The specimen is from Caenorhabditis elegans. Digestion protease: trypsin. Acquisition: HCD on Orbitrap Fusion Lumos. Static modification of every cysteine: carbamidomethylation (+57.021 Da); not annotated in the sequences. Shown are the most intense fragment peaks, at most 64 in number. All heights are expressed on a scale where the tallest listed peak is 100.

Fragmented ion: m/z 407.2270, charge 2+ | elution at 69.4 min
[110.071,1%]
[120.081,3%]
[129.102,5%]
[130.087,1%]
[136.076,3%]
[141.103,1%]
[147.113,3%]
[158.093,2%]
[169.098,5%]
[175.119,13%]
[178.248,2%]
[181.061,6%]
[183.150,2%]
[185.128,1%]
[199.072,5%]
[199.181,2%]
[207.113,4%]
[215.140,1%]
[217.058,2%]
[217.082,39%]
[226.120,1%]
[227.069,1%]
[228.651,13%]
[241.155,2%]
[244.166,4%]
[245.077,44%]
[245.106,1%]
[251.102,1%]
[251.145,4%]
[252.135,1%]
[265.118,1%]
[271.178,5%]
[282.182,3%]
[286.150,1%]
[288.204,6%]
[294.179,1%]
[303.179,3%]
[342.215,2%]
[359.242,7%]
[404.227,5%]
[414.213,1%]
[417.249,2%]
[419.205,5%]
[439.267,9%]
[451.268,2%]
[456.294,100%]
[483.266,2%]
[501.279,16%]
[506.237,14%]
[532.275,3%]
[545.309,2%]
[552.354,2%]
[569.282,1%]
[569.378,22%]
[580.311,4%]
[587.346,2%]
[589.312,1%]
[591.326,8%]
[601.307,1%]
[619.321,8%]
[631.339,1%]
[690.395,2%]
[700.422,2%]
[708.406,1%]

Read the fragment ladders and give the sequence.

The precursor m/z of 407.2270 at charge 2+ translates to a neutral mass of 812.439 Da.

The y-ion series, read from the C-terminus, with a start of 19.018 (water plus a proton):
y1 175.119: +156.101 = R
y2 288.204: +113.085 = L/I
y3 359.242: +71.038 = A
y4 456.294: +97.052 = P
y5 569.378: +113.084 = L/I
Subtract the last y ion from the whole peptide (MH+): 244.07 = a gap that fits D + E, or M(+15.99) + P (order open)

The steps fix [gap 244.07]LPALR, where a mass stands for residues that they leave open. Leu and Ile weigh the same, so both are written L.

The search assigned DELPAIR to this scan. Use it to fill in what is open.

244.07 Da is DE, whose residues add up to 244.070.
Total: 812.439 Da calculated, 812.439 Da from the precursor.

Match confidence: near certain
Fragment annotation: int. PA-CO at 141.103; y1-NH3 at 158.093; int. PA at 169.098; y1 at 175.119; int. AI at 185.128; a2 at 217.082; b2-H2O at 227.069; y4++ at 228.651; b2 at 245.077; y2-NH3 at 271.178; int. LPA at 282.182; y2 at 288.204; y3-NH3 at 342.215; y3 at 359.242; y4-NH3 at 439.267; y4 at 456.294; y5-NH3 at 552.354; y5 at 569.378